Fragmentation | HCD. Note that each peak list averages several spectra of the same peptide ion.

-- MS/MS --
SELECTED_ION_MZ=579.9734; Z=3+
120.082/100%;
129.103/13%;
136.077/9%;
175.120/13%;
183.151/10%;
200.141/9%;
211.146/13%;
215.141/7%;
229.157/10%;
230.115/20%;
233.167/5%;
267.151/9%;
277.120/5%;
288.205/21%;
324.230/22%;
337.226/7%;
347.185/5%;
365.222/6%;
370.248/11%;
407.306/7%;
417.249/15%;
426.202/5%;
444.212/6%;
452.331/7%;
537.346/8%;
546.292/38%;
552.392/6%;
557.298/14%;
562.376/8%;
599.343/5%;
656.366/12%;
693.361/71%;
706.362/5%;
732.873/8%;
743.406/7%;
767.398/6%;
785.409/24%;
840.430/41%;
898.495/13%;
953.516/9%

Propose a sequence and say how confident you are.
DAKELVELFFEEIR
Conf.: near certain, 99%

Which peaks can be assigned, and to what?
imm. F = 120.082; y(1) = 175.120; internal AK = 200.141; internal FE = 277.120; y(2) = 288.205; y(5)(2+) = 347.185; y(3) = 417.249; b(4)-H2O = 426.202; b(4) = 444.212; y(4) = 546.292; b(5) = 557.298; b(6) = 656.366; y(5) = 693.361; b(7)-H2O = 767.398; b(7) = 785.409; y(6) = 840.430; b(8) = 898.495; y(7) = 953.516

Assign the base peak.
It is imm. F at m/z 120.082: the immonium ion of phenylalanine.

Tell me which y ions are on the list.
y1, y2, y3, y4, y5, y6 and y7.

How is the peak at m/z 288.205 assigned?
m/z 288.205 is due to y(2), that is, the last 2 residues (IR), charge 1+.

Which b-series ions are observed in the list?
b4, b5, b6, b7 and b8.